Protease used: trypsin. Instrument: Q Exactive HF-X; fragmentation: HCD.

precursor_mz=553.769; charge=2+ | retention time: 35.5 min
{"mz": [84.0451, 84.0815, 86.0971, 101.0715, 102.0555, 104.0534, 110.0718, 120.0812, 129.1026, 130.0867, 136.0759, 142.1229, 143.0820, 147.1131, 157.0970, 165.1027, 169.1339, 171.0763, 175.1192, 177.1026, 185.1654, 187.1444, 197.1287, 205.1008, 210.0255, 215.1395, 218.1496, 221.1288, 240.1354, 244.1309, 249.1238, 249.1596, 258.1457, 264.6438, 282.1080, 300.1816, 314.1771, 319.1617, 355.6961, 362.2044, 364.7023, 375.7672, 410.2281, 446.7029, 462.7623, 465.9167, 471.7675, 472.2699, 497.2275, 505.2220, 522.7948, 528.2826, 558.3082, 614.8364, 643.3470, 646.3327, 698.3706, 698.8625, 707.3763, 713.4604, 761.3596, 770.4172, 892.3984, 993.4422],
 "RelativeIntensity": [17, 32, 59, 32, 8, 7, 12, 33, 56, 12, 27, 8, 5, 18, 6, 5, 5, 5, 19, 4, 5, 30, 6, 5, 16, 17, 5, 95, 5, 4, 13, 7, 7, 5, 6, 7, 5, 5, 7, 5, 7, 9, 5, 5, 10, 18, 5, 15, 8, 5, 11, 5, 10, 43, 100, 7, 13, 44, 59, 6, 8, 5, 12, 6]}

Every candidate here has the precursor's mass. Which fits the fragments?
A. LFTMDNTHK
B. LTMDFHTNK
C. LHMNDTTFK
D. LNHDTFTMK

Candidate B: LTMDFHTNK. Counting the matched b and y ions gives 4 for A, 9 for B, 3 for C and 3 for D.

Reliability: almost certain
Peak annotations: [(84.0815, "Imm-K-NH3"), (86.0971, "Imm-L/I"), (104.0534, "Imm-M"), (110.0718, "Imm-H"), (120.0812, "Imm-F"), (129.1026, "y1-H2O"), (130.0867, "y1-NH3"), (147.1131, "y1"), (187.1444, "a2"), (197.1287, "b2-H2O"), (215.1395, "b2"), (244.1309, "y2-NH3"), (362.2044, "y3"), (446.7029, "y7 2+"), (497.2275, "y8 2+"), (646.3327, "y5"), (761.3596, "y6"), (892.3984, "y7"), (993.4422, "y8")]